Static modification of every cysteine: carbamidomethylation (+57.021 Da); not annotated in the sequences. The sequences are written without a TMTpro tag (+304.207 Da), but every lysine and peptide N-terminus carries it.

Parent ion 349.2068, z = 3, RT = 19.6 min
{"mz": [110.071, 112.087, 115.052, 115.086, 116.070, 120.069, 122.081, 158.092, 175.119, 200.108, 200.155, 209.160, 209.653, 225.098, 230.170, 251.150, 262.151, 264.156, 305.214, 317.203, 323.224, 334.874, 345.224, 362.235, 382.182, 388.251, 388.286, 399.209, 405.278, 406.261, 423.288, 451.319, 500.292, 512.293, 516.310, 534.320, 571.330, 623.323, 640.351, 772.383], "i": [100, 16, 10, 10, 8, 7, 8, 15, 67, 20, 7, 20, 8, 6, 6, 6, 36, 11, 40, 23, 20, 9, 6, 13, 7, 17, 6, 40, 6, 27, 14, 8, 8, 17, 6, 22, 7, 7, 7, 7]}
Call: TGALHSR (prob. 95%)
Elemental formula: C38[13C]7H77N13[15N]2O13
Monoisotopic mass: 1044.6001 Da
Precursor mass error: -1.4 ppm
Source protein: Forkhead box protein L2 (FOXL2, P58012)
Location: 367-373
Species: Homo sapiens
Precursor neutral mass: 1044.599 Da
Annotation: 110.071 immonium H, 112.087 immonium R-NH3, 158.092 y1-NH3, 175.119 y1, 200.108 y3++, 225.098 int. HS, 251.150 int. LH, 262.151 y2, 305.214 cleaved tag, 382.182 y3-NH3, 399.209 y3, 406.261 b1, 512.293 y4, 516.310 b3-H2O, 534.320 b3, 623.323 y6-NH3, 640.351 y6

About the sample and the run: The analysed material came from Homo sapiens. Cleavage enzyme: trypsin. Fragmentation: HCD; instrument: Orbitrap Exploris 480.